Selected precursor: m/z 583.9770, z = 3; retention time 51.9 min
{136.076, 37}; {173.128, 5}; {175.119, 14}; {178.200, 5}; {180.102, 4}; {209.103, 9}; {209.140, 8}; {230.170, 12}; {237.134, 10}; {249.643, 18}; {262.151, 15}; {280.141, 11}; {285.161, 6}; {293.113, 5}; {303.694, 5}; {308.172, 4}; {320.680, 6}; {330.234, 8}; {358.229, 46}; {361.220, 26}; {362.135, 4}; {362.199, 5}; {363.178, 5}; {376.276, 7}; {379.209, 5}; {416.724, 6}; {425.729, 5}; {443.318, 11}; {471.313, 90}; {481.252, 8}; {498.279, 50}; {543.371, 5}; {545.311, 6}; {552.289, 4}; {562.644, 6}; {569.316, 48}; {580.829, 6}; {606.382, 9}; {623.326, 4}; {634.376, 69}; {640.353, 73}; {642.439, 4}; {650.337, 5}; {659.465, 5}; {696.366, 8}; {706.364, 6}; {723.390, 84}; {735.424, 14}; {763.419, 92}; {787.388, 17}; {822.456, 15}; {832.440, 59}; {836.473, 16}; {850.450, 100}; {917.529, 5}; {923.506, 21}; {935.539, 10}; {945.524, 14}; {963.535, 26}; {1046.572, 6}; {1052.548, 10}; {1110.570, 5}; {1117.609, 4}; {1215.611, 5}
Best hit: [+229.1629]-QLYESLM[+15.9949]AAHVSR
Confidence: near certain
Next best: -
PTMs: a TMT 6/10/11-plex tag on the N-terminus and oxidation on M7
Precursor error: +0.5 ppm
Intensity explained: 92%
Backbone bonds with an ion: 12 of 12
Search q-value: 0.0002
Protein's organism: Mus musculus
Peak annotations: b5 850.45 | b4 763.42 | b2 471.31 | y7-CH4SO 723.39 | y6 640.35 | b3 634.38 | b5-H2O 832.44 | y4 498.28 | y5 569.32 | b1 358.23 | Imm-Y 136.08 | b6 963.54 | y3 361.22 | y9-CH4SO 923.51 | y4++ 249.64 | y7 787.39 | y8-CH4SO 836.47 | y2 262.15 | a5 822.46 | a4 735.42 | y1 175.12 | b6-H2O 945.52 | cleaved tag 230.17 | a2 443.32 | int AAH 280.14 | int HV 237.13 | y10-CH4SO 1052.55 | a6 935.54 | a3 606.38 | int AH 209.10 | a1 330.23 | int HV-CO 209.14 | y4-NH3 481.25 | b7-CH4SO 1046.57 | y5++ 285.16 | p-CH4SO+++ 562.64 | y6++ 320.68 | int AAHV 379.21 | y11-CH4SO 1215.61 | b7 1110.57 | int YE 293.11 | int AHV 308.17 | y6-NH3 623.33 | b8-CH4SO 1117.61 | y5-NH3 552.29

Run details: Species: Mus musculus. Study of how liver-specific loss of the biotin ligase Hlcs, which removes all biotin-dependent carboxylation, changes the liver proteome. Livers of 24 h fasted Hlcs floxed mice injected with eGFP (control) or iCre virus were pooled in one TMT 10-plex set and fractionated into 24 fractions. The sample: run type: fraction series; material: liver; genotype: Hlcs floxed; time: 24 h fasted; tmt mix: eGFP-injected control and iCre-injected Hlcs liver knockout; fraction: 7. Enzyme used for proteolysis: trypsin. Spectra were recorded on Orbitrap Fusion Lumos using HCD fragmentation.